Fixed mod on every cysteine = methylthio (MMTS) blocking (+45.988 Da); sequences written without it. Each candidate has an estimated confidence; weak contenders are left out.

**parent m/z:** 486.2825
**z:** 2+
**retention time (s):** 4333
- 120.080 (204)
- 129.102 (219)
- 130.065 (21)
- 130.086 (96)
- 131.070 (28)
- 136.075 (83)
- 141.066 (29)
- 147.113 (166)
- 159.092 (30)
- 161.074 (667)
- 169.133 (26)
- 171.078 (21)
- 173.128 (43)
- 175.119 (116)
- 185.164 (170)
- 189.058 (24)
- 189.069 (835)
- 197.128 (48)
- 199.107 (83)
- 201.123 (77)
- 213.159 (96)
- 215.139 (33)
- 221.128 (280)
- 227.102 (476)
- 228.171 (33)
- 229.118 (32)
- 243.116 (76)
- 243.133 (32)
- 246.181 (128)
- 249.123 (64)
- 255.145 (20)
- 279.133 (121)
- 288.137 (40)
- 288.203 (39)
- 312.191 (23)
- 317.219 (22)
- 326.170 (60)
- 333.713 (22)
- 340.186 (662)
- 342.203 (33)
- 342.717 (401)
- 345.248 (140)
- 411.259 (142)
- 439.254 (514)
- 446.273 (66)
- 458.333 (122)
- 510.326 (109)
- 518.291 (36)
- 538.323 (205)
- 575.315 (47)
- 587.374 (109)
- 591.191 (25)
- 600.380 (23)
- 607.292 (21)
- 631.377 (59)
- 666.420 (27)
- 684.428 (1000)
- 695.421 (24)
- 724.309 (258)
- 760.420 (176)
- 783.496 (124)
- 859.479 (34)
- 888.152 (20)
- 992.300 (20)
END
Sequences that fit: {"GMVPEIVVK": "99%"}
Modifications: none | Formula: C44H78N10O12S | Theoretical neutral mass: 970.5521 Da | Matched intensity: 73% | Bonds covered: 7 of 8 | From protein: Uncharacterized protein (AXG93_3802s1020, A0A176VGY8) | Protein's organism: Marchantia polymorpha | Precursor neutral mass: 970.550 Da | Residues the ladder does not order: G1-M2
Explained peaks:
129.102	y1-H2O
130.086	y1-NH3
147.113	y1
161.074	a2
169.133	internal VP-CO
185.164	internal IV-CO
189.069	b2
197.128	internal VP
199.107	internal PE-CO
213.159	internal IV
215.139	internal EI-CO
227.102	internal PE
228.171	y2-H2O
243.133	internal EI
246.181	y2
288.137	b3
326.170	internal VPE
333.713	y6-H2O++
340.186	internal PEI
342.203	internal EIV
342.717	y6++
345.248	y3
439.254	internal VPEI
458.333	y4
538.323	internal PEIVV
587.374	y5
666.420	y6-H2O
684.428	y6
783.496	y7

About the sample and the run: The sample was sourced from Marchantia polymorpha. The protease used was trypsin. MS instrument: Orbitrap Exploris 480 | fragmentation: HCD.